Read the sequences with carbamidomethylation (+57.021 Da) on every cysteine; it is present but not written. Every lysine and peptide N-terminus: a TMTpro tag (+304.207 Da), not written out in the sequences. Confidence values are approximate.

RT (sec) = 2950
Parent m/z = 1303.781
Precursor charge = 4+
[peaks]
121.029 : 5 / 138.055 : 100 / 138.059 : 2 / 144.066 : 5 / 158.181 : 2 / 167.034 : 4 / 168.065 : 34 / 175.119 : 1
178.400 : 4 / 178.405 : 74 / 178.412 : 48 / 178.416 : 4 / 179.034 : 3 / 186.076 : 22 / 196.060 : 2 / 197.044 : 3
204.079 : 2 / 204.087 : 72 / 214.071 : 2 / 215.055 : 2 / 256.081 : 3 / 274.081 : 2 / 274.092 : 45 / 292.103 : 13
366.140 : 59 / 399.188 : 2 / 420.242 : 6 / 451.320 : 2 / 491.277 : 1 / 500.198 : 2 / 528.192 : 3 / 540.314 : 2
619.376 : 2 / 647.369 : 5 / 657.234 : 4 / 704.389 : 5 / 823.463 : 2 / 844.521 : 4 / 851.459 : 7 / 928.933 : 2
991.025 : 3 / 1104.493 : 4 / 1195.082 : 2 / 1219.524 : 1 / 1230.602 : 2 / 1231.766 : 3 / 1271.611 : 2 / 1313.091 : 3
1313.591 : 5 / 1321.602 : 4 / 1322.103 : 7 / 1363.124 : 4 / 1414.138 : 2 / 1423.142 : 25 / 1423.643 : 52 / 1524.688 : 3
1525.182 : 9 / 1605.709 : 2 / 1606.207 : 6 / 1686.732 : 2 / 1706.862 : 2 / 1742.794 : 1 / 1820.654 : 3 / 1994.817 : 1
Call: DAGVGFPEYQEEDN[+2569.9046]STYNFR
Confidence: 0.90
Source protein: Cation-independent mannose-6-phosphate receptor (IGF2R, P11717) | Species: Homo sapiens | Order not fixed by the main ion series: G3-V4, P7-F19
Annotated peaks: [(138.055, "HexNAc fragment"), (144.066, "HexNAc fragment"), (168.065, "HexNAc-2H2O"), (175.119, "y1"), (186.076, "HexNAc-H2O"), (204.087, "HexNAc"), (274.092, "NeuAc-H2O"), (292.103, "NeuAc"), (366.140, "HexHexNAc"), (420.242, "b1"), (491.277, "b2"), (528.192, "Hex2HexNAc"), (619.376, "a4"), (647.369, "b4"), (657.234, "HexHexNAcNeuAc"), (704.389, "b5"), (823.463, "a6"), (851.459, "b6"), (1321.602, "Y0++"), (1322.103, "Y0++ M+1"), (1423.142, "Y1++"), (1423.643, "Y1++ M+1"), (1524.688, "Y2++"), (1525.182, "Y2++ M+1"), (1605.709, "Y3++"), (1606.207, "Y3++ M+1"), (1686.732, "Y4++")]

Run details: Sample: Homo sapiens. Conditions of this sample: strain: HCT116; material: cell lysate; extract: soluble fraction after 48-58 °C heat gradient; multiplexed treatments: water control, O-acetyl-ADP-ribose, ADP-ribose, nicotinamide, NAD, AMP (1 mM each). For digestion, trypsin was used. Mass spectrometer Orbitrap Fusion Lumos, fragmentation HCD.